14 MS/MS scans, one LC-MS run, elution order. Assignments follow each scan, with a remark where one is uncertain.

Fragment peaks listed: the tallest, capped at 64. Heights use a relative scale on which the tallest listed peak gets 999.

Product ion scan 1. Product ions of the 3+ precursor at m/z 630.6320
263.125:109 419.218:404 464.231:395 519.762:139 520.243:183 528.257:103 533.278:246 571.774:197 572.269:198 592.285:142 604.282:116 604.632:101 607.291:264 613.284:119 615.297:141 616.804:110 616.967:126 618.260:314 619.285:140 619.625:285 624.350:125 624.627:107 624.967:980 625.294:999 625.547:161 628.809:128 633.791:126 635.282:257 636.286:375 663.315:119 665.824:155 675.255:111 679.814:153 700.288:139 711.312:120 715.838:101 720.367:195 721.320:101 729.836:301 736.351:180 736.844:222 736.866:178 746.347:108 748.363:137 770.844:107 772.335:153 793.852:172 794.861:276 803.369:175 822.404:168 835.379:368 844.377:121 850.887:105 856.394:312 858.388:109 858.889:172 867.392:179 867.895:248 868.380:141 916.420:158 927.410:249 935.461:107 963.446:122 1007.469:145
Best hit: RFDSELSQAH[+57.0215]EETQR
Match confidence: 0.50
Competing matches: RFDSELSQAHE[+57.0215]ETQR - 0.20
Localization is not certain.
Fragment assignments (top candidate): y4 (533.278) | y6 (856.394) | y7 (927.410) | y8²⁺ (528.257) | y9²⁺ (571.774) | y12²⁺ (736.351) | y13²⁺ (793.852) | y14²⁺ (867.392) | b5 (635.282) | b6 (748.363) | b7 (835.379) | b8 (963.446) | b14²⁺ (858.388) | y14-NH3²⁺ (858.889) | b5-NH3 (618.260) | a6 (720.367) | a8 (935.461) | precursor-H2O³⁺ (624.627) | y14²⁺+i (867.895)

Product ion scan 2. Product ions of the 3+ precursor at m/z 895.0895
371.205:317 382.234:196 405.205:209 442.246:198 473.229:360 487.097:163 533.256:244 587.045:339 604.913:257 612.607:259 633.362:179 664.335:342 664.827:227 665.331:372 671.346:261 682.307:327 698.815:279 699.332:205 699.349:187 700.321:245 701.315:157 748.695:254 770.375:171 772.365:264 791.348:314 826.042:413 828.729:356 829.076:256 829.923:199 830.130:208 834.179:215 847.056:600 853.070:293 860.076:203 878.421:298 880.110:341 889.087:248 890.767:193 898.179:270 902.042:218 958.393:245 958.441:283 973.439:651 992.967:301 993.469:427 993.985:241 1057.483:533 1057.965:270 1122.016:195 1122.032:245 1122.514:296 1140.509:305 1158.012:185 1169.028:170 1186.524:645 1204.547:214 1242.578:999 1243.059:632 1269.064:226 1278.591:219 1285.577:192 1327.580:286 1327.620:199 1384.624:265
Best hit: [+57.0215]-AALEQEAEEEKAPEKPEDVQEEK
Match confidence: 0.20
Competing matches: AALE[+57.0215]QEAEEEKAPEKPEDVQEEK - 0.05
Localization is not certain.
Fragment assignments (top candidate): y3 (405.205) | y4 (533.256) | y8 (973.439) | y11 (1327.620) | y11²⁺ (664.335) | y17²⁺ (992.967) | y18²⁺ (1057.483) | y21²⁺ (1242.578) | b6 (699.332) | b7 (770.375) | b11 (1285.577) | b21²⁺ (1204.547) | b22²⁺ (1269.064) | b6-NH3 (682.307) | precursor-H2O³⁺ (889.087) | y17²⁺+i (993.469)

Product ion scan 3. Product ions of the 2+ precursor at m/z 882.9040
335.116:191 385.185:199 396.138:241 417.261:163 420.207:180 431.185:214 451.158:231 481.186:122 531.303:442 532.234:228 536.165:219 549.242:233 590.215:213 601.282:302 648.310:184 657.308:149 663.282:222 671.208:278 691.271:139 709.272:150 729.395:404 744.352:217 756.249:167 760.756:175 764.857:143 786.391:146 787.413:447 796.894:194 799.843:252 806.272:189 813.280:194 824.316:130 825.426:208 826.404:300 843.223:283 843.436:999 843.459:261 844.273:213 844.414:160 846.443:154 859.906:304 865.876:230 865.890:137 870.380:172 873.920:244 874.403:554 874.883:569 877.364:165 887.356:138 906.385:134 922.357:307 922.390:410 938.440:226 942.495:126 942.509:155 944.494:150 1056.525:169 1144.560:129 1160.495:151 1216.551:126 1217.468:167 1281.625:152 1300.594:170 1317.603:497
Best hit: C[+57.0215]SSITC[+57.0215]NVGGPTNLER
Match confidence: 0.55
Fragment assignments: y6 (729.395) | y8 (843.436) | y9 (942.495) | y10 (1056.525) | y11 (1216.551) | y12 (1317.603) | b5 (549.242) | b6 (709.272) | b8 (922.390) | y8-H2O (825.426) | y8-NH3 (826.404) | y12-NH3 (1300.594) | b7-NH3 (806.272) | precursor-NH3²⁺ (874.403)

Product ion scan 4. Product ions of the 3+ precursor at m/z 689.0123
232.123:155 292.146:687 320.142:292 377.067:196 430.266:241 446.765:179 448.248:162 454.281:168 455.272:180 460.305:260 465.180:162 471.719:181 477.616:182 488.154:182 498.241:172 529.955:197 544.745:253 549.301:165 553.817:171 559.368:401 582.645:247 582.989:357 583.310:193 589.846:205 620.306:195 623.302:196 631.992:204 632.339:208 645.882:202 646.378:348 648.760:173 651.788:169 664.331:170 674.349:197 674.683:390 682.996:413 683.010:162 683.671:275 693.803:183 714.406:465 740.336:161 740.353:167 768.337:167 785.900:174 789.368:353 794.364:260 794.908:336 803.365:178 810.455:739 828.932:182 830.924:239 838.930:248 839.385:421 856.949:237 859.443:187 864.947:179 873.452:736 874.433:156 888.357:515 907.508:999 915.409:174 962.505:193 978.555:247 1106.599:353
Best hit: [+57.0215]-DFASC[+57.0215]HLAQAPNHVVVSR
Match confidence: 0.30
Competing matches: D[+57.0215]FASC[+57.0215]HLAQAPNHVVVSR - 0.05
Localization is not certain.
Fragment assignments (top candidate): y7 (810.455) | y8 (907.508) | y9 (978.555) | y10 (1106.599) | y10²⁺ (553.817) | y13²⁺ (714.406) | y16²⁺ (873.452) | b7 (888.357) | b14²⁺ (803.365) | y14-NH3²⁺ (785.900) | y15-H2O²⁺ (828.932) | y16-NH3²⁺ (864.947) | b14-H2O²⁺ (794.364) | precursor-H2O³⁺ (682.996)

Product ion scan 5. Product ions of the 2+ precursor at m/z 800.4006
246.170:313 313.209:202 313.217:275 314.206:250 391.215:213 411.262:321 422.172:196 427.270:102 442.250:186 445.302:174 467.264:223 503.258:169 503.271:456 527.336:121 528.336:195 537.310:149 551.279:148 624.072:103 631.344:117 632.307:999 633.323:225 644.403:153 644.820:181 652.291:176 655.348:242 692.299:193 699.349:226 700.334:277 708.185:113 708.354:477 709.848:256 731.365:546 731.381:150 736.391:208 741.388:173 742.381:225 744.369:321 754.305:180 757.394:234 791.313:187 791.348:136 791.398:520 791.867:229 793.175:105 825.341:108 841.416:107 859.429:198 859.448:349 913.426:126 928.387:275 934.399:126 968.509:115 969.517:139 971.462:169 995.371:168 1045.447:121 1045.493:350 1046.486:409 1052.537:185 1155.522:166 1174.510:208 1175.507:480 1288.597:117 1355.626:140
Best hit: IAQLEE[+57.0215]QVEQEAR
Match confidence: 0.75
Fragment assignments: y4 (503.258) | y5 (632.307) | y6 (731.365) | y7 (859.429) | y8 (1045.493) | y9 (1174.510) | y11²⁺ (708.354) | b6 (741.388) | b8 (968.509) | y7-H2O (841.416) | y11-H2O²⁺ (699.349) | b5-H2O (537.310) | precursor-H2O²⁺ (791.398) | b8+i (969.517)

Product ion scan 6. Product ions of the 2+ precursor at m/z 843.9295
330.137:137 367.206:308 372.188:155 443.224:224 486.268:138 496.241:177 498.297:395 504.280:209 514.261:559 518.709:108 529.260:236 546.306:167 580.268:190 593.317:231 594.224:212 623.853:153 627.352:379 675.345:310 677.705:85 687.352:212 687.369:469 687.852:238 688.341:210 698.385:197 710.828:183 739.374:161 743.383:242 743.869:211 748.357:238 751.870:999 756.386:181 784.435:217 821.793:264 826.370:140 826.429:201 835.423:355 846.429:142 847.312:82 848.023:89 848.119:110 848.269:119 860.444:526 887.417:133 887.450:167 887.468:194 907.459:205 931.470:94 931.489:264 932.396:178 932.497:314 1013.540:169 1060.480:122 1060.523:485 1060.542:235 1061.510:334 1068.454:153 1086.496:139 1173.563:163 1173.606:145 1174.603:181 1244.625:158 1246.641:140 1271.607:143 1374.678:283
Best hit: ALEEALEAKE[+57.0215]ELER
Match confidence: 0.25
Competing matches: ALEEALEAKEE[+57.0215]LER - 0.15; ALEEALEAK[+57.0215]EELER - 0.15; ALEEALEAKEELE[+57.0215]R - 0.15
Localization is not certain.
Fragment assignments (top candidate): y6 (860.444) | y7 (931.489) | y8 (1060.523) | y9 (1173.606) | y10 (1244.625) | y11²⁺ (687.352) | y12²⁺ (751.870) | b5 (514.261) | b7 (756.386) | y4-NH3 (529.260) | b5-H2O (496.241) | b13-NH3²⁺ (748.357) | precursor-NH3²⁺ (835.423) | y11²⁺+i (687.852) | y9+i (1174.603)

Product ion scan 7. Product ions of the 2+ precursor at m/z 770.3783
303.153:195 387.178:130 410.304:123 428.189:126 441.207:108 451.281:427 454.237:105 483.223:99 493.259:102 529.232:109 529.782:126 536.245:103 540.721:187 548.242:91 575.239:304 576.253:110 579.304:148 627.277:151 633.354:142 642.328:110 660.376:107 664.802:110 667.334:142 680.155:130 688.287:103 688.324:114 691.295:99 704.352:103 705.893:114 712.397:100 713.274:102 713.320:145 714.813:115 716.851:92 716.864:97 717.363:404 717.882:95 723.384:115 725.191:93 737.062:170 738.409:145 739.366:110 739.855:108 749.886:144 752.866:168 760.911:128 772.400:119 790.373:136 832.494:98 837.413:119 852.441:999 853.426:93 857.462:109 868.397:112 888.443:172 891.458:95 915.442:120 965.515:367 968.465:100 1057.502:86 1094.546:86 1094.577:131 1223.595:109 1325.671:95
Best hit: [+57.0215]-GTTEEIC[+57.0215]QIYLR
Match confidence: 0.30
Fragment assignments: y6 (852.441) | y7 (965.515) | y8 (1094.577) | y9 (1223.595) | b5 (575.239) | b6 (688.324) | y11-H2O²⁺ (704.352)

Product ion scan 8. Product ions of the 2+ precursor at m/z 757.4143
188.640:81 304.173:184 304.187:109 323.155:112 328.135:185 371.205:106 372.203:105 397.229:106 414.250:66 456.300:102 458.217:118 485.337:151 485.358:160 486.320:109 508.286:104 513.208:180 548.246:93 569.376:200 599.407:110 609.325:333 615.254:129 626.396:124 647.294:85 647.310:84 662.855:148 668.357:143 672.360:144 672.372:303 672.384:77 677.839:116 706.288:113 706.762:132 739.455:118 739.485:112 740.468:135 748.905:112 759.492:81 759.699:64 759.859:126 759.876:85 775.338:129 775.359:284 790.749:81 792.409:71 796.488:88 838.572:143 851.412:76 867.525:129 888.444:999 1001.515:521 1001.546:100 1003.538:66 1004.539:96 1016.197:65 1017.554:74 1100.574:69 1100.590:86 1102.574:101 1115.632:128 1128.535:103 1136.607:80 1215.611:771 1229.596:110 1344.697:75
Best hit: [+57.0215]-LKDVLLQVEDER
Match confidence: 0.85
PTMs: carbamidomethylation on the N-terminus; Formula: C65H112N18O23
Fragment assignments: y5 (647.294) | y6 (775.359) | y7 (888.444) | y8 (1001.515) | y9 (1100.590) | y10 (1215.611) | y11²⁺ (672.360) | b5 (626.396) | b6 (739.485) | b7 (867.525) | precursor-NH3²⁺ (748.905)

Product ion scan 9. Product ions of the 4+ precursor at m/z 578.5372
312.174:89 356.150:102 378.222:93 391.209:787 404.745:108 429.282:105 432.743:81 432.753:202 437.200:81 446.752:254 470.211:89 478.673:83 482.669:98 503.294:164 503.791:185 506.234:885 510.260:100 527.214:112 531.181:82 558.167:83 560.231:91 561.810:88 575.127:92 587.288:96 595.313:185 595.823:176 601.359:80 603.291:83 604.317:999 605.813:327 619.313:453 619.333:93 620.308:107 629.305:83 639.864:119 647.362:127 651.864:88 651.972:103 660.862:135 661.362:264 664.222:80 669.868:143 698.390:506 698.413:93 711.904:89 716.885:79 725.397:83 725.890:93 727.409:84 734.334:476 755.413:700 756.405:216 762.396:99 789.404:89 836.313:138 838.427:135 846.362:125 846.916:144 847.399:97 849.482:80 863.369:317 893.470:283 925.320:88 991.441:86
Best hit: [+57.0215]-IRELEGHISDLQEDLDSER
Match confidence: 0.30
Fragment assignments: y4 (506.234) | y5 (619.313) | y6 (734.334) | y7 (863.369) | y8 (991.441) | b5 (698.390) | b6 (755.413) | b10²⁺ (604.317) | b11²⁺ (660.862) | b13²⁺ (789.404) | b14²⁺ (846.916) | y7-NH3 (846.362) | b10-H2O²⁺ (595.313)

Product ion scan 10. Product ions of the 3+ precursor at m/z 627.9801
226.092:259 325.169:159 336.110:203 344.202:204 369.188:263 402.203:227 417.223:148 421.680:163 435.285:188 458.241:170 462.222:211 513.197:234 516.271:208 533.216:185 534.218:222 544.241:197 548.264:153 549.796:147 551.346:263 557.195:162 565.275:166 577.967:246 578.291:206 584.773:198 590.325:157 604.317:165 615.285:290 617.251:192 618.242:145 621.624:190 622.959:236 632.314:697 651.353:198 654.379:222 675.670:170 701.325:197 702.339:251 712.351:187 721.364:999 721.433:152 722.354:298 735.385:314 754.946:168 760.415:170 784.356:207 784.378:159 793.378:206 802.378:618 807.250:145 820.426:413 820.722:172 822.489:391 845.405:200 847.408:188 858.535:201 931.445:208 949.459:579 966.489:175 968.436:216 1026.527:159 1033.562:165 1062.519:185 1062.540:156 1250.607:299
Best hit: [+57.0215]-LQDFASTIEVMEEGKK
Match confidence: 0.40
Fragment assignments: y5 (590.325) | y6 (721.364) | y7 (820.426) | y8 (949.459) | y9 (1062.540) | y11 (1250.607) | b5 (632.314) | b9 (1062.519) | y7-NH3²⁺ (402.203) | y8-H2O (931.445) | y15-H2O²⁺ (847.408) | b4-NH3 (544.241) | b5-NH3 (615.285) | b6-H2O (701.325) | b7-H2O (802.378) | a5 (604.317)

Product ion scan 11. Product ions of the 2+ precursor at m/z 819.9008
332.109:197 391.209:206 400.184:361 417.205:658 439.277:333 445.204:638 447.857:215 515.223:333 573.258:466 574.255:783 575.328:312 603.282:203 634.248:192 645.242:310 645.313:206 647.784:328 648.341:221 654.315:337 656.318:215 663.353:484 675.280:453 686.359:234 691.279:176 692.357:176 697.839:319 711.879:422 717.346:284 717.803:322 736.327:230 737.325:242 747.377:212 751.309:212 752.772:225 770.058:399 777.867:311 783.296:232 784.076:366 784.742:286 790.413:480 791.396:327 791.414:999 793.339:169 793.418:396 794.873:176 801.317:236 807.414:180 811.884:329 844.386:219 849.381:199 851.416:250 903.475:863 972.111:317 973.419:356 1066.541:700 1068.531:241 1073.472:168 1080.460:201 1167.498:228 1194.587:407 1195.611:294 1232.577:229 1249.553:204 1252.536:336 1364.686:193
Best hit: [+57.0215]-C[+57.0215]GGIQYLQSAIESR
Match confidence: 0.30
Fragment assignments: y7 (790.413) | y8 (903.475) | y9 (1066.541) | b7 (849.381) | y6-NH3 (645.313)

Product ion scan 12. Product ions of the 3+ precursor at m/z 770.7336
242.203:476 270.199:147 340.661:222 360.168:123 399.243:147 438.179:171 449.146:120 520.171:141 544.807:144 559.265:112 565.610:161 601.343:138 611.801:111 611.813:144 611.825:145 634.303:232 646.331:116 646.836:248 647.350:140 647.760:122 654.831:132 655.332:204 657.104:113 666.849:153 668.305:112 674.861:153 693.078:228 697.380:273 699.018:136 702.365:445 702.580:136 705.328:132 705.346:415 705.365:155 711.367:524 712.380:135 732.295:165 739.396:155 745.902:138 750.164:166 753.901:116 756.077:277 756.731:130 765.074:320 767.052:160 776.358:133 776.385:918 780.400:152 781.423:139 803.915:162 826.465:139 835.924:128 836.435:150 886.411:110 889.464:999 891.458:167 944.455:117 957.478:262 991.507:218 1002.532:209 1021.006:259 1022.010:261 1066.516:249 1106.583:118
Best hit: [+57.0215]-VLEELHKAEDSLLAADETAAK
Match confidence: 0.30
Fragment assignments: y6 (634.303) | y7 (705.346) | y8 (776.385) | y9 (889.464) | y19²⁺ (1021.006) | b9 (1106.583) | b11²⁺ (654.831) | b12²⁺ (711.367) | b12-H2O²⁺ (702.365) | b11²⁺+i (655.332)

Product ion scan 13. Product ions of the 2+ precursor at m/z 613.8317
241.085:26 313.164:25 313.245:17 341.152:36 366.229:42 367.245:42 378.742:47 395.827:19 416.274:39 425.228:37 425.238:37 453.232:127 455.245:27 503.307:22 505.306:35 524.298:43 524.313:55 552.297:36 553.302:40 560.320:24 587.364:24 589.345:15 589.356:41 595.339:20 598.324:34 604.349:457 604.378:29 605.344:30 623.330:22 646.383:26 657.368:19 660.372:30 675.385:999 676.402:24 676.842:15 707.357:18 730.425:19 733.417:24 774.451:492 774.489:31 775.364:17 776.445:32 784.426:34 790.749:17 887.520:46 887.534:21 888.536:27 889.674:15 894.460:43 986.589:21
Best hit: unknown

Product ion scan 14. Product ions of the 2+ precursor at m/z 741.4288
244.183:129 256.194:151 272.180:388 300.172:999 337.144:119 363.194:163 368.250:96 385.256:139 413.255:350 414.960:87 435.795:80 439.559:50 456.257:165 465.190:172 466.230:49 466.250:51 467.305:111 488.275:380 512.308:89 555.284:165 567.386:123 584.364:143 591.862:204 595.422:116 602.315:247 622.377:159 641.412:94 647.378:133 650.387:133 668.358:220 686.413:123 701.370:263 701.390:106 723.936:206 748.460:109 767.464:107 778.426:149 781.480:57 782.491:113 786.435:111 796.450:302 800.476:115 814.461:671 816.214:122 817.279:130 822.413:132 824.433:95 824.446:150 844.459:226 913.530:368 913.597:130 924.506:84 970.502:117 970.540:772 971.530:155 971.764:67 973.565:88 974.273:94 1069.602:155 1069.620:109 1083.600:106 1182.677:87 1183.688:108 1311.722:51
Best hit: IGELVGVLVNH[+57.0215]FK
Match confidence: 0.70
Fragment assignments: y4 (602.315) | y5 (701.370) | y6 (814.461) | y7 (913.530) | y8 (970.540) | y9 (1069.620) | y10 (1182.677) | y10²⁺ (591.862) | y11 (1311.722) | b5 (512.308) | b8 (781.480) | y11-H2O²⁺ (647.378) | b7-H2O (650.387) | y10+i (1183.688)

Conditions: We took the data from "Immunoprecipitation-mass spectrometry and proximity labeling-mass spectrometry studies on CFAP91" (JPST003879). Taxon: Mus musculus. Experimental condition: method: nanoLC-MS/MS, timsTOF Pro. Proteolysis: trypsin.